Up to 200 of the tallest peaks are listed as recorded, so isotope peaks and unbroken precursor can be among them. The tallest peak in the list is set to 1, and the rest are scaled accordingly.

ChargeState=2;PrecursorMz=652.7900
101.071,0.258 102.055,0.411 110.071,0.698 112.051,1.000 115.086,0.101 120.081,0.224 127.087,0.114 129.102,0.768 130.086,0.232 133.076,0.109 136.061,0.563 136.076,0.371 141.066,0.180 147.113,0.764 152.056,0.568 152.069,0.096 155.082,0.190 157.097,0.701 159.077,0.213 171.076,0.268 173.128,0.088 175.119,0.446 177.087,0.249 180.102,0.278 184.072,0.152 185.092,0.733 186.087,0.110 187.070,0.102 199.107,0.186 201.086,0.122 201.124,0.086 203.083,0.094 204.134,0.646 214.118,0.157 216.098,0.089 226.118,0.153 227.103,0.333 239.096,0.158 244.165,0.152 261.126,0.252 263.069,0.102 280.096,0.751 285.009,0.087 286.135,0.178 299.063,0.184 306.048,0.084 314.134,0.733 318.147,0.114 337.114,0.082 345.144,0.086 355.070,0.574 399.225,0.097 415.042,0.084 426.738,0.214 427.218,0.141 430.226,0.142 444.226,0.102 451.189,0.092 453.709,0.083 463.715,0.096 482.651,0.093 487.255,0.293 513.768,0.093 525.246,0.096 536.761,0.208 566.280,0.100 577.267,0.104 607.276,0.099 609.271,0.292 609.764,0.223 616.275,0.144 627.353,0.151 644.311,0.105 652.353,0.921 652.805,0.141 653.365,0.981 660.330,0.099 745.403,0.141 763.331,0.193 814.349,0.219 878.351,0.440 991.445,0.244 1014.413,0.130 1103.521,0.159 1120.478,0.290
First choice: SPEIDM[Oxidation]EGPEGK - 99%
Modifications: oxidation on M6
Formula: C53H85N13O23S
Error: +4.0 ppm
Explained intensity: 33%
Bonds covered: 9 of 11
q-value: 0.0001
From protein: AHNAK nucleoprotein (ahnak, F1QZ50)
Residues: 3986-3997
Marked peaks:
| m/z | ion |
|---|---|
| 147.11 | y1 |
| 204.13 | y2 |
| 430.23 | y4 |
| 487.26 | y5 |
| 763.33 | y7 |
| 878.35 | y8 |
| 991.45 | y9 |
| 1120.48 | y10 |
| 609.27 | y11++ |
| 185.09 | b2 |
| 314.13 | b3 |
| 427.22 | b4 |
| 129.10 | y1-H2O |
| 130.09 | y1-NH3 |
| 157.10 | a2 |
| 286.14 | a3 |
| 399.23 | a4 |
| 102.06 | Imm-E |

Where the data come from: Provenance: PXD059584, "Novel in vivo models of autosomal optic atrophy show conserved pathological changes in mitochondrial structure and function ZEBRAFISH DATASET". Species: Danio rerio. Conditions of this sample: material: larval heads. For digestion, trypsin was used. Analysis was carried out on Q Exactive. Processing: isotope clusters collapsed and converted to charge 1; other peaks left as measured.